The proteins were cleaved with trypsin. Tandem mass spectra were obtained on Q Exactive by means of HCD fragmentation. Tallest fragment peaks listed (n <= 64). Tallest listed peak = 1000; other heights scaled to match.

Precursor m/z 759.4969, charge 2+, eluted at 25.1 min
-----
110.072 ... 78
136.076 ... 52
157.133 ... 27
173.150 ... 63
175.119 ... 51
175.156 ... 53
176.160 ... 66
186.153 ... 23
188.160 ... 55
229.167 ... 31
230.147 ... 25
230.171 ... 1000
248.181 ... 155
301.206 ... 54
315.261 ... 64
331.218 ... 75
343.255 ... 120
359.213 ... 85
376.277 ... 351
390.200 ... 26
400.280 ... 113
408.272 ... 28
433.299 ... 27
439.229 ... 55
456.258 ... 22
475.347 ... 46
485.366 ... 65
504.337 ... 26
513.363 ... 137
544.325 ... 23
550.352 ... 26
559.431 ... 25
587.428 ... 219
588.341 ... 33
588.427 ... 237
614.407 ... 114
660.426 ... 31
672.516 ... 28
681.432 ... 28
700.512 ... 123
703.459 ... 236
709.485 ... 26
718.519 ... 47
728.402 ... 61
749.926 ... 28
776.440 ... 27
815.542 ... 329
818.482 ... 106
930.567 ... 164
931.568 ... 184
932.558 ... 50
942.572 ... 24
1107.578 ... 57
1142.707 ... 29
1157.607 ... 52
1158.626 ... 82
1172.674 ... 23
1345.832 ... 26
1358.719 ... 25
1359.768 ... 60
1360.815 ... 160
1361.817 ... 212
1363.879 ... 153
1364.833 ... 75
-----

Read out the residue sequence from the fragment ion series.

Taking the precursor at m/z 759.4969 with its charge of 2+, we get a neutral mass of 1516.979 Da.

We read the y series from the C-terminus, starting from water plus a proton (19.018):
y1 376.277: +357.259 = K(+229.16)
y2 475.347: +99.070 = V
y3 588.427: +113.080 = L/I
y4 703.459: +115.032 = D
y5 818.482: +115.023 = maybe D
y6 931.568: +113.086 = L/I
From the end of the y ladder to the whole peptide (MH+): 586.42 = K(+229.16) with the terminal +229.16

Reading from the N-terminal end, the b series starts at a proton (1.007):
b1 587.428: +586.421 = K(+229.16) with the terminal +229.16
b2 700.512: +113.084 = L/I
b3 815.542: +115.030 = maybe D
b4 930.567: +115.025 = D
b6 1142.707: +212.140 = possibly L/I + V
Gap between the last b ion and the whole peptide (MH+, less water): 357.27 = K(+229.16)

Putting the steps together: [TMT6plex]-K[TMT6plex]L[115.030]DLVK[TMT6plex]. This is not a full sequence. Read L as L or I.

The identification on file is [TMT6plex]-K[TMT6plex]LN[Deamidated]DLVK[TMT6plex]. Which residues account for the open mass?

115.030 = N[Deamidated] (calculated 115.027)
Total: 1516.980 Da calculated, 1516.979 Da from the precursor.

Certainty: almost certain
Ion assignments: whole tag = 230.171; y1+ = 376.277; y2+ = 475.347; a1+ = 559.431; b1+ = 587.428; y3+ = 588.427; a2+ = 672.516; b2+ = 700.512; y4+ = 703.459; b3+ = 815.542; y5+ = 818.482; b4+ = 930.567; y6+ = 931.568; b6+ = 1142.707